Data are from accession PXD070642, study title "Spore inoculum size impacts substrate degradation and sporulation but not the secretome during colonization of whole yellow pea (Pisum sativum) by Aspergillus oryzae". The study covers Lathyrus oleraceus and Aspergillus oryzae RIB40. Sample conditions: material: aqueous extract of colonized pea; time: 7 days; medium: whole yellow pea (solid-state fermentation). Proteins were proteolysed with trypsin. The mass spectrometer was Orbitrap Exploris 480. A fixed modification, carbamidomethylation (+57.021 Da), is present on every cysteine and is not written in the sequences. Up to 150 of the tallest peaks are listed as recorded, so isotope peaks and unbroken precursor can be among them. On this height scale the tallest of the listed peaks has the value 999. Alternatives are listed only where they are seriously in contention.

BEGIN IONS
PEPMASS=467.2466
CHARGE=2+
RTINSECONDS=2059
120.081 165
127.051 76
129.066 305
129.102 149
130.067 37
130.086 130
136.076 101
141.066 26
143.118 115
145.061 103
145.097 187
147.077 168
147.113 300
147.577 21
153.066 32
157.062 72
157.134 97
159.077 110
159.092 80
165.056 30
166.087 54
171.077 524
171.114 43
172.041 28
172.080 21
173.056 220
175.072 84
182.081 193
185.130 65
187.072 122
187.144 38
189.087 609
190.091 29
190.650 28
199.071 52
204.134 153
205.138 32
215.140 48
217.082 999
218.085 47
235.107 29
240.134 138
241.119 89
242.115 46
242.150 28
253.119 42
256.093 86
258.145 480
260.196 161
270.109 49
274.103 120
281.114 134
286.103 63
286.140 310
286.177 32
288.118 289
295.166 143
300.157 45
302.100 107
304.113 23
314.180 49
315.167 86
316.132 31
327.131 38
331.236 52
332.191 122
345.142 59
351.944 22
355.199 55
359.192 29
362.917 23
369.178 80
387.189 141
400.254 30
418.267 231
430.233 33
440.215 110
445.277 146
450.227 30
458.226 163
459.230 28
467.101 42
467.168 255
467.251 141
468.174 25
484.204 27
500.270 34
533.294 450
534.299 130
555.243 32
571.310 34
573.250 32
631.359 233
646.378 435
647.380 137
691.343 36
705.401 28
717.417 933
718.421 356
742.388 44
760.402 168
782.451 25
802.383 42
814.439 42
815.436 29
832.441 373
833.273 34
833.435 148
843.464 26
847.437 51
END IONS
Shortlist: {"TDALDSAIK": 0.99}
PTMs: none
Elemental formula: C39H68N10O16
Error: -3.0 ppm
Share of listed intensity explained: 53%
Bonds covered: 8 of 8
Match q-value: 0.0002
Protein: Cell wall mannoprotein 1 (AO090011000119, Q2U193)
Residues: 39-47
Organism: Aspergillus oryzae
Neutral mass: 932.479 Da
Order taken from the database: none
Peak annotations: y1 147.11, y2 260.20, y3 331.24, y4 418.27, y5 533.29, y6 646.38, y7 717.42, y8 832.44, b2 217.08, b3 288.12, y1-H2O 129.10, y1-NH3 130.09, y4-H2O 400.25, y5-H2O²⁺ 258.15, y8-H2O 814.44, b2-H2O 199.07, b3-H2O 270.11, a2 189.09, precursor²⁺ 467.25, int(SA-H2O) 141.07, int(AL-CO) 157.13, int(SA) 159.08, int(AL) 185.13, int(DA) 187.07, int(DSA-H2O) 256.09, int(DSA) 274.10, int(DAL) 300.16, int(ALDS) 387.19, a2+i 190.09, b2+i 218.09, y5+i 534.30, y6+i 647.38, y7+i 718.42, y8-H2O+i 815.44
Probably co-isolated: SSEWLQGK [z=2] - b2 175.07, y2 204.13, b3 304.11, y3 332.19, y4 445.28, y5 631.36, y6 760.40, y7 847.44